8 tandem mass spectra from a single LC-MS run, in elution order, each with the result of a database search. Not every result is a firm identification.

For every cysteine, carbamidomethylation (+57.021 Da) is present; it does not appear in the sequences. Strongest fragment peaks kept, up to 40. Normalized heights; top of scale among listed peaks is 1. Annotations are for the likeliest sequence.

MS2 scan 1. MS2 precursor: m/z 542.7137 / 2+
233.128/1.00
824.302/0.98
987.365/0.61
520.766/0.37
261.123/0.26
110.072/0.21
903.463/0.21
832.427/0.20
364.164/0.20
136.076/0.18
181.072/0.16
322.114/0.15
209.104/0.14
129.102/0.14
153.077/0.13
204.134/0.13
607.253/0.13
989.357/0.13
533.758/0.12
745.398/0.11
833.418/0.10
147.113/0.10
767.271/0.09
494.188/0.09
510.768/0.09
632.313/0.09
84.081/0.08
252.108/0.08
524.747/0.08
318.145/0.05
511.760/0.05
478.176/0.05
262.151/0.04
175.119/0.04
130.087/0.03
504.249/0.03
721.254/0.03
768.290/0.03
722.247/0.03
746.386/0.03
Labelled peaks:
* 84.081 = imm K-NH3
* 129.102 = y1-H2O
* 130.087 = y1-NH3
* 136.076 = imm Y
* 147.113 = y1
* 204.134 = y2
* 233.128 = a2
* 261.123 = b2
* 318.145 = b3
* 364.164 = y3
* 478.176 = b4
* 494.188 = y8++
* 607.253 = y5
* 721.254 = b6
* 824.302 = y7
* 987.365 = y8
Peptide matches:
* PYGCNECGK (leaning)
* PYGCNQ(deam)CGK (doubtful)
* PYGCN(deam)QCGK (doubtful)

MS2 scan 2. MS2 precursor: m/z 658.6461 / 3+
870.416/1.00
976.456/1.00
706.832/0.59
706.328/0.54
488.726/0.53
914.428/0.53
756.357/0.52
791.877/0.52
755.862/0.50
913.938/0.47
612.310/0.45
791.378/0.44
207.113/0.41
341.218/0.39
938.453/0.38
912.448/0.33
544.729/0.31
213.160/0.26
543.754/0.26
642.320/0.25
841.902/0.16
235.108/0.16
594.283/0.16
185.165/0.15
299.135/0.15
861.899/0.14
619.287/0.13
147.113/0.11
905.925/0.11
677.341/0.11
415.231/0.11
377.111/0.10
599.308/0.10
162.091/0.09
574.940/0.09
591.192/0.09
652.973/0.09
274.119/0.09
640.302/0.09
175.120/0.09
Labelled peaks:
* 147.113 = y1
* 207.113 = a2
* 235.108 = b2
* 274.119 = b3-H2O
* 652.973 = p-NH3+++
* 706.328 = y12++
* 706.832 = y12++ isotope
* 755.862 = y13++
* 756.357 = y13++ isotope
* 791.378 = y14++
* 791.877 = y14++ isotope
* 841.902 = y15++
* 861.899 = b16-H2O++
* 870.416 = y16++
* 913.938 = y17++
Peptide matches:
* FSGTAVYENPQRESSSSK (fairly confident)
Explained intensity: 48%

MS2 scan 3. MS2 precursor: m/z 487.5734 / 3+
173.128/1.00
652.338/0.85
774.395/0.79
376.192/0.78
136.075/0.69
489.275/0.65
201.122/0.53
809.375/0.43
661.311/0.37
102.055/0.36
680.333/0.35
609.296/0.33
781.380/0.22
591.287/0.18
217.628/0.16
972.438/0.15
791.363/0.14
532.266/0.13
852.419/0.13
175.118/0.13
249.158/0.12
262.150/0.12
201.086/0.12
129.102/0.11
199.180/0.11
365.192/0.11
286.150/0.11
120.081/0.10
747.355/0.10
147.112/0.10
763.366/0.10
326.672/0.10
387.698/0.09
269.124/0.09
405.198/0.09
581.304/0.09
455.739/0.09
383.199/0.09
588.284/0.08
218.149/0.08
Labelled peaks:
* 102.055 = a1
* 136.075 = imm Y
* 175.118 = y1
* 201.086 = int EA
* 262.150 = y2
* 269.124 = b2-NH3
* 286.150 = b2
* 326.672 = y5++
* 365.192 = b3-H2O
* 376.192 = y3
* 383.199 = b3
* 489.275 = y4
* 581.304 = a5
* 588.284 = y10++
* 591.287 = b5-H2O
* 609.296 = b5
* 652.338 = y5
* 680.333 = b6
* 763.366 = y6-H2O
* 781.380 = y6
* 791.363 = b7-H2O
* 809.375 = b7
* 852.419 = y7
* 972.438 = b8
Peptide matches:
* ERPPEAEYINSR (fairly confident)
Explained intensity: 62%

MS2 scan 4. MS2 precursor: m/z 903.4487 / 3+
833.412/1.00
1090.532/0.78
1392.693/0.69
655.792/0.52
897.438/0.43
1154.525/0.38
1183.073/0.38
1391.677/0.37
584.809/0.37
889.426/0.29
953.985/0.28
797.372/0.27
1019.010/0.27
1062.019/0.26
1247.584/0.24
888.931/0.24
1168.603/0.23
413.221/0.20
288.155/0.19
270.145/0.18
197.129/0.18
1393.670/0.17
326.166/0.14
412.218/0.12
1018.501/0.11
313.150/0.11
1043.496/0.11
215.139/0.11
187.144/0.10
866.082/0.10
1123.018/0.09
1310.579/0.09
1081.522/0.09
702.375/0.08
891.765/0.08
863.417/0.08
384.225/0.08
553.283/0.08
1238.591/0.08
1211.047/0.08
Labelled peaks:
* 187.144 = a2
* 197.129 = b2-H2O
* 215.139 = b2
* 326.166 = b3-H2O
* 584.809 = y11++
* 833.412 = y16++
* 888.931 = y17-NH3++
* 889.426 = y17-NH3++ isotope
* 897.438 = y17++
* 953.985 = y18++
* 1018.501 = y19++
* 1019.010 = y19++ isotope
* 1043.496 = b10
* 1062.019 = y20++
* 1081.522 = y21-H2O++
* 1090.532 = y21++
* 1168.603 = y11
* 1183.073 = y23++
* 1238.591 = y24-H2O++
* 1247.584 = y24++
Peptide matches:
* LTEGQGSEIQPGDLDPLSRGHETSGK (fairly confident)
Explained intensity: 59%

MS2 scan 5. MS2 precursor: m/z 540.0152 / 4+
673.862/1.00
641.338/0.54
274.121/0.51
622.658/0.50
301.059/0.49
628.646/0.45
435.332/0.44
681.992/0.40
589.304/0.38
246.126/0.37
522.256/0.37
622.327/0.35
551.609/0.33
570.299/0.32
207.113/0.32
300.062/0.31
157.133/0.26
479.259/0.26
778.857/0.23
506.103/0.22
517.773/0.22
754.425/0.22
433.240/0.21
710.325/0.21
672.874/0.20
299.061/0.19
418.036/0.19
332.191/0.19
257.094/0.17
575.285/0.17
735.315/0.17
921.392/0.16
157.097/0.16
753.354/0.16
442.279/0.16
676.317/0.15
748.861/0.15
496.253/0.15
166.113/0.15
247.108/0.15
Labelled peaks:
* 246.126 = a2
* 274.121 = b2
* 332.191 = y3
* 433.240 = y4
* 570.299 = y5
* 628.646 = y17+++
* 641.338 = y6
* 681.992 = y18+++
* 710.325 = y13++
* 754.425 = y7
* 778.857 = y14++
Peptide matches:
* LCLTLHN(deam)NEGSYLAHTQGK (tentative)
* LCLTLHNN(deam)EGSYLAHTQGK (tentative)

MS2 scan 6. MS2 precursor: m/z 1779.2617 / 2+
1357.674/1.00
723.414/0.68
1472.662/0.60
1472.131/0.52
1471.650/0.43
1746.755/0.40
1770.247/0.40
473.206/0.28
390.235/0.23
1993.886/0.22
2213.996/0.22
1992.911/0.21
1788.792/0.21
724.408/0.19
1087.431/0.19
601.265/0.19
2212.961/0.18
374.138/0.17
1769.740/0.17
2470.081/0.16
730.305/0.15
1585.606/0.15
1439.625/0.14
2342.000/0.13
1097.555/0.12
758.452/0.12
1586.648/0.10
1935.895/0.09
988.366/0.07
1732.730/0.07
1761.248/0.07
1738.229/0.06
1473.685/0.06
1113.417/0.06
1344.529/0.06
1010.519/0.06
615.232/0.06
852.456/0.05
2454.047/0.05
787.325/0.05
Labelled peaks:
* 390.235 = y4
* 615.232 = b7-NH3
* 723.414 = y7
* 852.456 = y8
* 1010.519 = y10
* 1097.555 = y11
* 1357.674 = y13
* 1769.740 = b17
* 1770.247 = p-H2O++
* 1788.792 = y18
* 1935.895 = y19
* 1992.911 = y20
* 2212.961 = y22
* 2342.000 = y23
* 2470.081 = y24
Peptide matches:
* QGSGSSQPMEVQEGYGFGSGDDPYSSAEPHVSGVK (fairly confident)
Explained intensity: 45%

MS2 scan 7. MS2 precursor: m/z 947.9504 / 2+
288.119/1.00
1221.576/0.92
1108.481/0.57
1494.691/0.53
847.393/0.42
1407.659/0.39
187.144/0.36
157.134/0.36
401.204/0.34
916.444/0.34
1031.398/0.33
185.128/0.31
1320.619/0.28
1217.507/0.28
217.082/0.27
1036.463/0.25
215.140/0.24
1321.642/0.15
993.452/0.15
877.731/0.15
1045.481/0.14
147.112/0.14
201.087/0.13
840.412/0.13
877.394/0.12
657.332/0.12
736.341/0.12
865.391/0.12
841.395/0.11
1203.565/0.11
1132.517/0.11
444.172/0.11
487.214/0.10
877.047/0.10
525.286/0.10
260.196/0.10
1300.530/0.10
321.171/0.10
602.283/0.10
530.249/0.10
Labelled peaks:
* 147.112 = y1
* 157.134 = int AL-CO
* 185.128 = int AL
* 201.087 = int EA
* 217.082 = b2
* 260.196 = y2
* 288.119 = b3
* 401.204 = b4
* 602.283 = y10-H2O++
* 736.341 = y6
* 847.393 = y7-H2O
* 865.391 = y7
* 993.452 = y8
* 1108.481 = y9
* 1203.565 = y10-H2O
* 1221.576 = y10
* 1320.619 = y11
* 1407.659 = y12
* 1494.691 = y13
Peptide matches:
* SEALSSVLDQEEAM(ox)EIK (confident)
Explained intensity: 64%

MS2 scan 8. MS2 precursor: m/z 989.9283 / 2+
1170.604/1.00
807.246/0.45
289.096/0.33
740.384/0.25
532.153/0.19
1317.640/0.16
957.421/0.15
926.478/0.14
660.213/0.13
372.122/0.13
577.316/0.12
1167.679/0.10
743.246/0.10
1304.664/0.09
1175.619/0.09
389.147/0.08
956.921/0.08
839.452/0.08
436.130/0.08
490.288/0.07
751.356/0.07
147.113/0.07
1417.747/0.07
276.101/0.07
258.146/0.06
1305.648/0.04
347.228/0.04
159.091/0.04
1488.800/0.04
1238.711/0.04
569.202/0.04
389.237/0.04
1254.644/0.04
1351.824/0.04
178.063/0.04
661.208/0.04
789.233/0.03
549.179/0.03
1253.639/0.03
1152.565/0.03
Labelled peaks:
* 147.113 = y1
* 258.146 = y2-H2O
* 389.147 = b3
* 389.237 = y3
* 490.288 = y4
* 549.179 = b4
* 577.316 = y5
* 660.213 = b5-H2O
* 740.384 = y6
* 839.452 = y7
* 926.478 = y8
* 1170.604 = y10
Peptide matches:
* CDICQ(deam)MPFSVYSTLEK (leaning)
* CDICQMPFSVYSTLEK selected as M+1 (doubtful)

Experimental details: The biological material was derived from Homo sapiens. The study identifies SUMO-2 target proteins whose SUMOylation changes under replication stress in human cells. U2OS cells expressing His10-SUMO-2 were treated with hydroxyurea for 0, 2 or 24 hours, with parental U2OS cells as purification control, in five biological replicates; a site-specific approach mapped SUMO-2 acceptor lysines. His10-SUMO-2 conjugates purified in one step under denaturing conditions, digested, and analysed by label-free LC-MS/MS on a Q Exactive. Experimental condition: strain: U2OS; treatment: hydroxyurea; time: 2 h; extract: His10-SUMO-2 conjugate purification (denaturing). Digestion protease: trypsin. The fragmentation method was HCD.